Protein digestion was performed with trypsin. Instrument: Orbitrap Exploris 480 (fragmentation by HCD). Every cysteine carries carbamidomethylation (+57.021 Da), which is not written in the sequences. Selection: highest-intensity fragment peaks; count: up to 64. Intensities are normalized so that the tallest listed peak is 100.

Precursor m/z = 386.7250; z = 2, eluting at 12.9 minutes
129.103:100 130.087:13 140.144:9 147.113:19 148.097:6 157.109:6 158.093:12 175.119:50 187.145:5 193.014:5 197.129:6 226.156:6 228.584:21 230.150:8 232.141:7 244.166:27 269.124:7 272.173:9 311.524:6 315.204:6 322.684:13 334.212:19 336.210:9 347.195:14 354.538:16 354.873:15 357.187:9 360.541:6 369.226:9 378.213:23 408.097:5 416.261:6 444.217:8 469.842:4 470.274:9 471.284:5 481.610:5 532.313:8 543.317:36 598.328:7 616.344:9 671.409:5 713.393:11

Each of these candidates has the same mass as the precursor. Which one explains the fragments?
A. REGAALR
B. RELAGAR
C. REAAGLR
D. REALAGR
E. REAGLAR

Selected: D, REALAGR.

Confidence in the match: highly likely
Assigned peaks: 157.109 (y(1)-H2O+); 158.093 (y(1)-NH3+); 175.119 (y(1)+); 232.141 (y(2)+); 269.124 (b(2)-NH3+); 357.187 (b(3)+); 378.213 (prec-NH3++); 416.261 (y(4)+); 470.274 (b(4)+); 598.328 (b(6)+); 616.344 (y(6)+)